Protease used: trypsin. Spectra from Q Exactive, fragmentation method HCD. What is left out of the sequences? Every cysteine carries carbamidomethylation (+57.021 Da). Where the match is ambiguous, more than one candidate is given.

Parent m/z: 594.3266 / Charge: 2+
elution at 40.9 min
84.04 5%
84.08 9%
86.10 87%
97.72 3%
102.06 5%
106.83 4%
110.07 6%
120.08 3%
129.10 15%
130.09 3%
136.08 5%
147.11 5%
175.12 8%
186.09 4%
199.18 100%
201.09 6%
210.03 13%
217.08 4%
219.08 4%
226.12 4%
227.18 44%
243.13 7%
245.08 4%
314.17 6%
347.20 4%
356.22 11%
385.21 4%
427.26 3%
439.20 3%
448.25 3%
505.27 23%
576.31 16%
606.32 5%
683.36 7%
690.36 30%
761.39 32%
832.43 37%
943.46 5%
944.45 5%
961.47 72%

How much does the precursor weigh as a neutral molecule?
Multiplying (m/z − 1.00728) by 2 gives a neutral mass of 1186.639 Da.

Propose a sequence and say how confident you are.
LIEAANAGTTAR (99%)

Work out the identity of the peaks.
y1 (175.12), y3 (347.20), y4 (448.25), y5 (505.27), y6 (576.31), y7 (690.36), y8 (761.39), y9 (832.43), y10 (961.47), b2 (227.18), b3 (356.22), b4 (427.26), y10-H2O (943.46), y10-NH3 (944.45), a2 (199.18), int(AN) (186.09), int(EA) (201.09), int(IE) (243.13), int(IEA) (314.17), imm. E-H2O (84.04), imm. L/I (86.10), imm. E (102.06)

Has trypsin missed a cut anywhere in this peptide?
No missed sites.